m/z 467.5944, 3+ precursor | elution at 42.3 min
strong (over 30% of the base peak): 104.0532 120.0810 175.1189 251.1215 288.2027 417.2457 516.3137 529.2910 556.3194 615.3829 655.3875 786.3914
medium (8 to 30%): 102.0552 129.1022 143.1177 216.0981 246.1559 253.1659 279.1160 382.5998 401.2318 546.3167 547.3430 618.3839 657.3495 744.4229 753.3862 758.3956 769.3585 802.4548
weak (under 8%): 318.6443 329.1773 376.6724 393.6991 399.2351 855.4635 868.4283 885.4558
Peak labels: 516.31 (y4); 288.20 (y2); 615.38 (y5); 175.12 (y1); 417.25 (y3); 786.39 (b6); 529.29 (b4); 104.05 (M immonium); 102.06 (E immonium); 657.35 (b5); 253.17 (b2-NH3); 744.42 (y6); 758.40 (a6); 401.23 (b3); 769.36 (b6-NH3); 329.18 (b5++); 885.46 (b7); 399.24 (y3-H2O); 393.70 (b6++); 868.43 (b7-NH3); 855.46 (y7-NH3)
Peptide matches:
1. LRMQQEVVELR - 0.99
Chemical formula: C59H105N19O18S; Monoisotopic mass: 1399.7606 Da; Precursor mass error: +0.6 ppm; Share of listed intensity explained: 60%; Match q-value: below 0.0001; Protein: Targeting protein for Xklp2 (Tpx2, A2APB8); Measured neutral mass: 1399.761 Da

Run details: The sample derives from Mus musculus. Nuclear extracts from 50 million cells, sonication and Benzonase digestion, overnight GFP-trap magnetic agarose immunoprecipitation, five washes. Recorded for this sample: material: nuclear extract; extract: GFP-trap immunoprecipitate. The proteins were cleaved with trypsin. Data were collected with HCD fragmentation on Q Exactive HF-X.